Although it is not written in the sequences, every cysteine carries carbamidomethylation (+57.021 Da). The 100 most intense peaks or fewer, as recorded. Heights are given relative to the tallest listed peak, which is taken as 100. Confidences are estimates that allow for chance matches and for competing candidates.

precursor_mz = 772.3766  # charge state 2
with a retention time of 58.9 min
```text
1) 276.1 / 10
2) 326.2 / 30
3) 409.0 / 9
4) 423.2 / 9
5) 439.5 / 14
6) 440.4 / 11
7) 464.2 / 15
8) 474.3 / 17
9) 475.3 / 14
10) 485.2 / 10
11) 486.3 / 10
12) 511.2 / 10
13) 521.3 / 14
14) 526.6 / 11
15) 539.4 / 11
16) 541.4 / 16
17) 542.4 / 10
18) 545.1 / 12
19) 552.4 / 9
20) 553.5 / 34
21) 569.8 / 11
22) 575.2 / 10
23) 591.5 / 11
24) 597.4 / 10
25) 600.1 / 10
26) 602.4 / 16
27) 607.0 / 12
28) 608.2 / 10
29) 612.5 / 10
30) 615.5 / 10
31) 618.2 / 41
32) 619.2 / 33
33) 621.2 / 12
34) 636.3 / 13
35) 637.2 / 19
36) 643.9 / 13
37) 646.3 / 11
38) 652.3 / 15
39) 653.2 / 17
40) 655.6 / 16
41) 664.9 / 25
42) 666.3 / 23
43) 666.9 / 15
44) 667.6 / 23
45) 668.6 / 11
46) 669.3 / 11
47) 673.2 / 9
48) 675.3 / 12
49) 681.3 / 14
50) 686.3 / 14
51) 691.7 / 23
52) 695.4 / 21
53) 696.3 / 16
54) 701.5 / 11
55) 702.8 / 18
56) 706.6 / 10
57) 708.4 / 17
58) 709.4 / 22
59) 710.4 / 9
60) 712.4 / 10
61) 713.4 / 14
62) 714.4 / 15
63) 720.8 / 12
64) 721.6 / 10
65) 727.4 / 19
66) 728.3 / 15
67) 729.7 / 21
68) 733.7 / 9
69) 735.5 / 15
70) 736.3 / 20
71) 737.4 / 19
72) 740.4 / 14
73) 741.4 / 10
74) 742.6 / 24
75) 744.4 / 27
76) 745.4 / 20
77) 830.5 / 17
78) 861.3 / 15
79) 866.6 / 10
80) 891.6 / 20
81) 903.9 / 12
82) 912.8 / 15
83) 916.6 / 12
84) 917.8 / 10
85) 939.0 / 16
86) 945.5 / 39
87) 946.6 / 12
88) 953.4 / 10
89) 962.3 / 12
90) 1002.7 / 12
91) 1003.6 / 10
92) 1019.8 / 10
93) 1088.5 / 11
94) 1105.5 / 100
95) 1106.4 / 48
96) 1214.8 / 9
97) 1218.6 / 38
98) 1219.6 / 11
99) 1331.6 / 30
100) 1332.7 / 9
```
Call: LVLICDYDEFTR
Est. probability: 0.99
Monoisotopic mass: 1542.7388 Da; Error: -0.1 ppm; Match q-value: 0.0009; Protein match: EF-hand domain-containing family member C2 (TCDM_07645, V5DA42); Protein positions: 359-370; Organism: Trypanosoma cruzi
Marked peaks:
- y(2), 276.1
- b(3), 326.2
- y(3), 423.2
- b(4), 439.5
- y(4), 552.4
- y(8)²⁺, 553.5
- b(6), 714.4
- y(6), 830.5
- y(7), 945.5
- y(7) iso1, 946.6
- y(8), 1105.5
- y(8) iso1, 1106.4
- y(9), 1218.6
- y(9) iso1, 1219.6
- y(10), 1331.6
- y(10) iso1, 1332.7

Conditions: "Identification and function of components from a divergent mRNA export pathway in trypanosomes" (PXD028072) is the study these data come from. organism=Trypanosoma cruzi Dm28c. Protease for the digest: trypsin. The peptides were measured on LTQ Orbitrap XL ETD. Fragment tolerance: 0.5 m/z.